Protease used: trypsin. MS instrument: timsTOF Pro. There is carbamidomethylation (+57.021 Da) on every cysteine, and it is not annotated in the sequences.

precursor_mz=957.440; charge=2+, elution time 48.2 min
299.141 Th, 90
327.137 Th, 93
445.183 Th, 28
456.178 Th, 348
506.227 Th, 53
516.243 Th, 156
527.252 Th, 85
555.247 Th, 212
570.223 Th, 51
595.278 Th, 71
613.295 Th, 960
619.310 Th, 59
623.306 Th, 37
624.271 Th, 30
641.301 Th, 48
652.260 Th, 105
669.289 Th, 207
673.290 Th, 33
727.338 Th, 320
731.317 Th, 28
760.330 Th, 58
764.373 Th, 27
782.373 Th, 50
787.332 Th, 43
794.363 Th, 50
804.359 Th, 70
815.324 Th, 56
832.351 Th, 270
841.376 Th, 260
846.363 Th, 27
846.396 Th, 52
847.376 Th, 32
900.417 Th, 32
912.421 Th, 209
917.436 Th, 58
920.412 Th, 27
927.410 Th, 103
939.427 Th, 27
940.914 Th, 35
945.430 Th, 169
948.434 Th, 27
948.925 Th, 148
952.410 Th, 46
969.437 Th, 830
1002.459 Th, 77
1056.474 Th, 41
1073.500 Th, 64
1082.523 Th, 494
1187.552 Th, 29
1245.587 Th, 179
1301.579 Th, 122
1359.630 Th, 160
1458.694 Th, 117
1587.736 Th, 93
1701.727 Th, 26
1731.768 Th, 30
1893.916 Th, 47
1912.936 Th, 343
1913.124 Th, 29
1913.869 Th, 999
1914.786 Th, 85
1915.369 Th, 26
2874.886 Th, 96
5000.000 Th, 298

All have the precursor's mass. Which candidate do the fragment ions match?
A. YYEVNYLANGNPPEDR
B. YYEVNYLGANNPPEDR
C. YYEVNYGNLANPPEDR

YYEVNYLGANNPPEDR, candidate B.

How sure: very strong, 99%
Fragment annotation: [(1913.869, "precursor"), (613.295, "y5"), (969.437, "y9"), (1082.523, "y10"), (456.178, "b3"), (727.338, "y6"), (832.351, "b6"), (841.376, "y7"), (555.247, "b4"), (912.421, "y8"), (669.289, "b5"), (1245.587, "y11"), (945.430, "b7"), (1359.630, "y12"), (516.243, "y4"), (948.925, "precursor-NH3++"), (1301.579, "b11"), (1458.694, "y13"), (652.260, "b5-NH3"), (1587.736, "y14"), (327.137, "b2"), (299.141, "a2"), (527.252, "a4"), (1002.459, "b8"), (595.278, "y5-H2O"), (804.359, "a6"), (1073.500, "b9"), (917.436, "a7"), (815.324, "b6-NH3"), (506.227, "YEVN internal"), (794.363, "y14++"), (952.410, "y9-NH3"), (1056.474, "b9-NH3"), (623.306, "y11++"), (1187.552, "b10"), (948.434, "precursor-H2O++")]